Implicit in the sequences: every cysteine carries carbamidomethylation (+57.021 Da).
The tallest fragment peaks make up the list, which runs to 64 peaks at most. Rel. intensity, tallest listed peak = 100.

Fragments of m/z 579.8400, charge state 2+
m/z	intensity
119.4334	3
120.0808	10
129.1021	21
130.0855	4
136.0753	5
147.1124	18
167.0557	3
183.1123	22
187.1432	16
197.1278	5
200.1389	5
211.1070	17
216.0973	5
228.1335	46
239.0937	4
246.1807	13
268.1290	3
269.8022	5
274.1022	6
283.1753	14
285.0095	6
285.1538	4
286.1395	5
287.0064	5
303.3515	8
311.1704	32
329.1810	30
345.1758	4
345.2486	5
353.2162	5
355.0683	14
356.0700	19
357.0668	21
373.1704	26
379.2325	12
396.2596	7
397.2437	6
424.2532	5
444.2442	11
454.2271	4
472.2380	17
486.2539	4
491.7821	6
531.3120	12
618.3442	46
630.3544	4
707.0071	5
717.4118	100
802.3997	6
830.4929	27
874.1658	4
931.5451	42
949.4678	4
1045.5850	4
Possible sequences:
#1 LNTIVSGEVVK | 99%
Mods: none
Formula: C51H91N13O17
Backbone bonds with an ion: 9 of 10
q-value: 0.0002
Source protein: Transcription termination/antitermination protein NusA (nusA, B9L7T5)
Protein positions: 133-143
Observed mass: 1157.665 Da
Ions assigned: 717.4118: y7, 228.1335: b2, 618.3442: y6, 931.5451: y9, 311.1704: b3-H2O, 329.1810: b3, 830.4929: y8, 373.1704: internal VSGE, 129.1021: y1-H2O, 147.1124: y1, 211.1070: b2-NH3, 246.1807: y2, 531.3120: y5, 274.1022: internal SGE, 200.1389: a2, 286.1395: internal GEV, 216.0973: internal NT, 424.2532: b4-H2O, 345.2486: y3, 130.0855: y1-NH3, 1045.5850: y10, 268.1290: internal GEV-H2O

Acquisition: The biological source of the sample is Nautilia sp. PV-1. Recorded for this sample: strain: PV-1; material: cells; genome: NZ_CP026530. Proteolysis: trypsin. Measured on Q Exactive HF.